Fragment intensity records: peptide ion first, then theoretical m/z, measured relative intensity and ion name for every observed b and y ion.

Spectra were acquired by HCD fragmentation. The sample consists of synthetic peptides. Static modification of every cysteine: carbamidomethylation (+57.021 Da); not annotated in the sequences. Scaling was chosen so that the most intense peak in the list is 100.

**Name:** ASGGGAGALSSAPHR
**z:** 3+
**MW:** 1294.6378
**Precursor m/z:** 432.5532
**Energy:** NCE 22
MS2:
1. mz: 159.076 | rel: 37 | id: b2
2. mz: 175.119 | rel: 4 | id: y1
3. mz: 205.119 | rel: 4 | id: y3²⁺
4. mz: 273.119 | rel: 2 | id: b4
5. mz: 284.154 | rel: 3 | id: y5²⁺
6. mz: 327.670 | rel: 9 | id: y6²⁺
7. mz: 330.141 | rel: 2 | id: b5
8. mz: 384.212 | rel: 6 | id: y7²⁺
9. mz: 401.178 | rel: 3 | id: b6
10. mz: 409.231 | rel: 36 | id: y3
11. mz: 419.730 | rel: 3 | id: y8²⁺
12. mz: 448.241 | rel: 17 | id: y9²⁺
13. mz: 458.199 | rel: 3 | id: b7
14. mz: 480.268 | rel: 11 | id: y4
15. mz: 483.759 | rel: 8 | id: y10²⁺
16. mz: 512.270 | rel: 10 | id: y11²⁺
17. mz: 529.237 | rel: 7 | id: b8
18. mz: 540.781 | rel: 22 | id: y12²⁺
19. mz: 567.300 | rel: 28 | id: y5
20. mz: 569.292 | rel: 100 | id: y13²⁺
21. mz: 612.808 | rel: 35 | id: y14²⁺
22. mz: 642.321 | rel: 4 | id: b9
23. mz: 654.332 | rel: 43 | id: y6
24. mz: 729.353 | rel: 4 | id: b10
25. mz: 767.416 | rel: 19 | id: y7
26. mz: 838.453 | rel: 4 | id: y8
27. mz: 895.474 | rel: 8 | id: y9

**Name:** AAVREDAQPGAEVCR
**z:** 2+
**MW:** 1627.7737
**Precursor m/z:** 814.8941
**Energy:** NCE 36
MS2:
1. mz: 143.081 | rel: 4 | id: b2
2. mz: 175.119 | rel: 38 | id: y1
3. mz: 242.150 | rel: 4 | id: b3
4. mz: 335.150 | rel: 5 | id: y2
5. mz: 398.251 | rel: 12 | id: b4
6. mz: 434.218 | rel: 28 | id: y3
7. mz: 527.294 | rel: 5 | id: b5
8. mz: 634.298 | rel: 5 | id: y5
9. mz: 642.321 | rel: 98 | id: b6
10. mz: 691.319 | rel: 3 | id: y6
11. mz: 694.323 | rel: 4 | id: y12²⁺
12. mz: 713.358 | rel: 17 | id: b7
13. mz: 788.372 | rel: 100 | id: y7
14. mz: 841.416 | rel: 67 | id: b8
15. mz: 916.431 | rel: 5 | id: y8
16. mz: 987.468 | rel: 81 | id: y9
17. mz: 1066.528 | rel: 15 | id: b11
18. mz: 1102.495 | rel: 18 | id: y10
19. mz: 1195.570 | rel: 33 | id: b12
20. mz: 1231.537 | rel: 20 | id: y11

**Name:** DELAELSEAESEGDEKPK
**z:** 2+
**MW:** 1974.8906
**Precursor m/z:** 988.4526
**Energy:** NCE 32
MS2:
1. mz: 147.113 | rel: 4 | id: y1
2. mz: 244.166 | rel: 43 | id: y2
3. mz: 245.077 | rel: 99 | id: b2
4. mz: 358.161 | rel: 89 | id: b3
5. mz: 372.261 | rel: 18 | id: y3
6. mz: 429.198 | rel: 54 | id: b4
7. mz: 501.303 | rel: 29 | id: y4
8. mz: 545.257 | rel: 1 | id: y10²⁺
9. mz: 558.241 | rel: 40 | id: b5
10. mz: 609.778 | rel: 1 | id: y11²⁺
11. mz: 616.330 | rel: 5 | id: y5
12. mz: 653.294 | rel: 8 | id: y12²⁺
13. mz: 671.325 | rel: 13 | id: b6
14. mz: 673.352 | rel: 24 | id: y6
15. mz: 709.836 | rel: 8 | id: y13²⁺
16. mz: 758.357 | rel: 5 | id: b7
17. mz: 774.357 | rel: 8 | id: y14²⁺
18. mz: 802.394 | rel: 8 | id: y7
19. mz: 809.876 | rel: 12 | id: y15²⁺
20. mz: 866.418 | rel: 7 | id: y16²⁺
21. mz: 887.399 | rel: 1 | id: b8
22. mz: 889.426 | rel: 37 | id: y8
23. mz: 930.939 | rel: 1 | id: y17²⁺
24. mz: 958.436 | rel: 4 | id: b9
25. mz: 1018.469 | rel: 29 | id: y9
26. mz: 1087.479 | rel: 2 | id: b10
27. mz: 1089.506 | rel: 48 | id: y10
28. mz: 1218.548 | rel: 33 | id: y11
29. mz: 1305.580 | rel: 100 | id: y12
30. mz: 1418.665 | rel: 47 | id: y13
31. mz: 1547.707 | rel: 28 | id: y14
32. mz: 1618.744 | rel: 18 | id: y15
33. mz: 1731.828 | rel: 2 | id: y16

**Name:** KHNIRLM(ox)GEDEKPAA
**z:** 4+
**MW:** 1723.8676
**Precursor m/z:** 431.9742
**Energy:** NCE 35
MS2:
1. mz: 161.092 | rel: 14 | id: y2
2. mz: 190.606 | rel: 1 | id: b3²⁺
3. mz: 254.829 | rel: 5 | id: b6³⁺
4. mz: 258.145 | rel: 100 | id: y3
5. mz: 266.161 | rel: 13 | id: b2
6. mz: 303.841 | rel: 11 | id: b7³⁺
7. mz: 322.848 | rel: 4 | id: b8³⁺
8. mz: 325.198 | rel: 12 | id: b5²⁺
9. mz: 380.204 | rel: 2 | id: b3
10. mz: 381.740 | rel: 12 | id: b6²⁺
11. mz: 386.240 | rel: 36 | id: y4
12. mz: 455.258 | rel: 18 | id: b7²⁺
13. mz: 483.769 | rel: 49 | id: b8²⁺
14. mz: 489.917 | rel: 2 | id: b12³⁺
15. mz: 515.282 | rel: 14 | id: y5
16. mz: 522.268 | rel: 2 | id: b13³⁺
17. mz: 545.947 | rel: 2 | id: b14³⁺
18. mz: 548.290 | rel: 13 | id: b9²⁺
19. mz: 605.803 | rel: 20 | id: b10²⁺
20. mz: 630.309 | rel: 27 | id: y6
21. mz: 649.389 | rel: 2 | id: b5
22. mz: 670.325 | rel: 19 | id: b11²⁺
23. mz: 734.372 | rel: 4 | id: b12²⁺
24. mz: 1210.600 | rel: 2 | id: b10

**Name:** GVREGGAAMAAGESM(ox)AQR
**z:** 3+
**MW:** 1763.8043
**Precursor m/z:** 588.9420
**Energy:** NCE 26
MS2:
1. mz: 175.119 | rel: 12 | id: y1
2. mz: 303.178 | rel: 7 | id: y2
3. mz: 304.645 | rel: 2 | id: y5²⁺
4. mz: 313.198 | rel: 2 | id: b3
5. mz: 349.683 | rel: 10 | id: b8²⁺
6. mz: 374.215 | rel: 10 | id: y3
7. mz: 397.677 | rel: 8 | id: y7²⁺
8. mz: 415.203 | rel: 30 | id: b9²⁺
9. mz: 433.195 | rel: 16 | id: y8²⁺
10. mz: 450.721 | rel: 44 | id: b10²⁺
11. mz: 468.714 | rel: 8 | id: y9²⁺
12. mz: 486.240 | rel: 10 | id: b11²⁺
13. mz: 514.751 | rel: 6 | id: b12²⁺
14. mz: 521.250 | rel: 11 | id: y4
15. mz: 534.234 | rel: 2 | id: y10²⁺
16. mz: 556.284 | rel: 2 | id: b6
17. mz: 569.753 | rel: 1 | id: y11²⁺
18. mz: 579.272 | rel: 7 | id: b13²⁺
19. mz: 608.282 | rel: 37 | id: y5
20. mz: 622.788 | rel: 1 | id: b14²⁺
21. mz: 627.321 | rel: 8 | id: b7
22. mz: 698.358 | rel: 59 | id: b8
23. mz: 737.325 | rel: 20 | id: y6
24. mz: 794.346 | rel: 100 | id: y7
25. mz: 829.398 | rel: 41 | id: b9
26. mz: 865.383 | rel: 47 | id: y8
27. mz: 900.436 | rel: 33 | id: b10
28. mz: 936.420 | rel: 25 | id: y9
29. mz: 971.473 | rel: 13 | id: b11
30. mz: 1028.494 | rel: 4 | id: b12
31. mz: 1067.461 | rel: 1 | id: y10

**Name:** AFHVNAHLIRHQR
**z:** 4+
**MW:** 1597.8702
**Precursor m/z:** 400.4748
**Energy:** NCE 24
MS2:
1. mz: 175.119 | rel: 3 | id: y1
2. mz: 219.113 | rel: 4 | id: b2
3. mz: 303.178 | rel: 2 | id: y2
4. mz: 320.526 | rel: 5 | id: y7³⁺
5. mz: 344.205 | rel: 2 | id: y8³⁺
6. mz: 355.214 | rel: 6 | id: y5²⁺
7. mz: 356.172 | rel: 5 | id: b3
8. mz: 382.220 | rel: 3 | id: y9³⁺
9. mz: 389.193 | rel: 2 | id: b7²⁺
10. mz: 411.756 | rel: 24 | id: y6²⁺
11. mz: 415.243 | rel: 13 | id: y10³⁺
12. mz: 440.236 | rel: 2 | id: y3
13. mz: 460.929 | rel: 100 | id: y11³⁺
14. mz: 480.286 | rel: 8 | id: y7²⁺
15. mz: 509.952 | rel: 10 | id: y12³⁺
16. mz: 515.805 | rel: 5 | id: y8²⁺
17. mz: 569.283 | rel: 2 | id: b5
18. mz: 572.826 | rel: 27 | id: y9²⁺
19. mz: 622.360 | rel: 19 | id: y10²⁺
20. mz: 640.320 | rel: 2 | id: b6

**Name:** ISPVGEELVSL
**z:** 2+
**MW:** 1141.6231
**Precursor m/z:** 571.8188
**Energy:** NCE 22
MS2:
1. mz: 132.102 | rel: 26 | id: y1
2. mz: 201.123 | rel: 9 | id: b2
3. mz: 219.134 | rel: 100 | id: y2
4. mz: 318.202 | rel: 9 | id: y3
5. mz: 397.245 | rel: 5 | id: b4
6. mz: 431.286 | rel: 3 | id: y4
7. mz: 454.266 | rel: 3 | id: b5
8. mz: 560.329 | rel: 19 | id: y5
9. mz: 583.309 | rel: 29 | id: b6
10. mz: 712.351 | rel: 10 | id: b7
11. mz: 746.393 | rel: 7 | id: y7
12. mz: 825.435 | rel: 23 | id: b8
13. mz: 924.504 | rel: 43 | id: b9
14. mz: 942.514 | rel: 8 | id: y9

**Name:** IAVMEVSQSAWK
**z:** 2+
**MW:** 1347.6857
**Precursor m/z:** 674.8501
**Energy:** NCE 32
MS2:
1. mz: 147.113 | rel: 12 | id: y1
2. mz: 185.128 | rel: 100 | id: b2
3. mz: 284.197 | rel: 40 | id: b3
4. mz: 333.192 | rel: 22 | id: y2
5. mz: 404.229 | rel: 11 | id: y3
6. mz: 415.237 | rel: 3 | id: b4
7. mz: 491.261 | rel: 23 | id: y4
8. mz: 533.255 | rel: 5 | id: y9²⁺
9. mz: 544.280 | rel: 8 | id: b5
10. mz: 619.320 | rel: 14 | id: y5
11. mz: 643.348 | rel: 2 | id: b6
12. mz: 706.352 | rel: 61 | id: y6
13. mz: 730.380 | rel: 1 | id: b7
14. mz: 805.420 | rel: 53 | id: y7
15. mz: 934.463 | rel: 66 | id: y8
16. mz: 1065.503 | rel: 82 | id: y9
17. mz: 1164.572 | rel: 37 | id: y10
18. mz: 1235.609 | rel: 18 | id: y11

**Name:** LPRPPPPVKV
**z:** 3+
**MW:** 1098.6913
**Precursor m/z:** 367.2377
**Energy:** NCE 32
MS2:
1. mz: 118.086 | rel: 3 | id: y1
2. mz: 173.128 | rel: 2 | id: y3²⁺
3. mz: 184.126 | rel: 14 | id: b3²⁺
4. mz: 211.144 | rel: 21 | id: b2
5. mz: 232.653 | rel: 84 | id: b4²⁺
6. mz: 246.181 | rel: 100 | id: y2
7. mz: 270.181 | rel: 2 | id: y5²⁺
8. mz: 281.179 | rel: 11 | id: b5²⁺
9. mz: 329.705 | rel: 3 | id: b6²⁺
10. mz: 345.250 | rel: 9 | id: y3
11. mz: 367.245 | rel: 47 | id: b3
12. mz: 442.302 | rel: 47 | id: y4
13. mz: 445.285 | rel: 2 | id: y8²⁺
14. mz: 464.298 | rel: 45 | id: b4
15. mz: 493.811 | rel: 15 | id: y9²⁺
16. mz: 539.355 | rel: 40 | id: y5
17. mz: 561.351 | rel: 2 | id: b5
18. mz: 636.408 | rel: 4 | id: y6
19. mz: 733.461 | rel: 10 | id: y7
20. mz: 854.525 | rel: 1 | id: b8
21. mz: 889.562 | rel: 1 | id: y8

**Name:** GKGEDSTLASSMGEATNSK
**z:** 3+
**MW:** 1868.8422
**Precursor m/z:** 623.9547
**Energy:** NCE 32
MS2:
1. mz: 147.113 | rel: 14 | id: y1
2. mz: 186.124 | rel: 8 | id: b2
3. mz: 234.145 | rel: 13 | id: y2
4. mz: 348.188 | rel: 15 | id: y3
5. mz: 419.192 | rel: 5 | id: y8²⁺
6. mz: 449.235 | rel: 19 | id: y4
7. mz: 487.215 | rel: 6 | id: b5
8. mz: 520.273 | rel: 29 | id: y5
9. mz: 649.315 | rel: 15 | id: y6
10. mz: 675.294 | rel: 20 | id: b7
11. mz: 706.337 | rel: 100 | id: y7
12. mz: 788.378 | rel: 24 | id: b8
13. mz: 837.377 | rel: 26 | id: y8
14. mz: 859.416 | rel: 18 | id: b9
15. mz: 924.409 | rel: 14 | id: y9
16. mz: 946.448 | rel: 5 | id: b10
17. mz: 1011.441 | rel: 14 | id: y10
18. mz: 1033.480 | rel: 14 | id: b11
19. mz: 1082.478 | rel: 8 | id: y11

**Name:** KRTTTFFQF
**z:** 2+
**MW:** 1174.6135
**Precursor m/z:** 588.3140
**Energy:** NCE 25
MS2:
1. mz: 166.086 | rel: 19 | id: y1
2. mz: 285.203 | rel: 2 | id: b2
3. mz: 294.145 | rel: 22 | id: y2
4. mz: 368.211 | rel: 4 | id: b6²⁺
5. mz: 441.213 | rel: 7 | id: y3
6. mz: 441.745 | rel: 16 | id: b7²⁺
7. mz: 487.299 | rel: 3 | id: b4
8. mz: 505.775 | rel: 100 | id: b8²⁺
9. mz: 735.415 | rel: 29 | id: b6
10. mz: 882.483 | rel: 64 | id: b7
11. mz: 1010.542 | rel: 16 | id: b8
12. mz: 1047.526 | rel: 2 | id: y8

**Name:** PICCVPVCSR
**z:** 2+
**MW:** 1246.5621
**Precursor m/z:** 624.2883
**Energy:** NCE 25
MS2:
1. mz: 175.119 | rel: 1 | id: y1
2. mz: 211.144 | rel: 25 | id: b2
3. mz: 262.151 | rel: 3 | id: y2
4. mz: 371.175 | rel: 22 | id: b3
5. mz: 422.182 | rel: 4 | id: y3
6. mz: 519.220 | rel: 51 | id: y8²⁺
7. mz: 521.250 | rel: 2 | id: y4
8. mz: 531.205 | rel: 13 | id: b4
9. mz: 575.762 | rel: 9 | id: y9²⁺
10. mz: 618.303 | rel: 100 | id: y5
11. mz: 630.274 | rel: 30 | id: b5
12. mz: 717.371 | rel: 18 | id: y6
13. mz: 727.327 | rel: 2 | id: b6
14. mz: 877.402 | rel: 28 | id: y7
15. mz: 1037.432 | rel: 81 | id: y8
16. mz: 1150.517 | rel: 7 | id: y9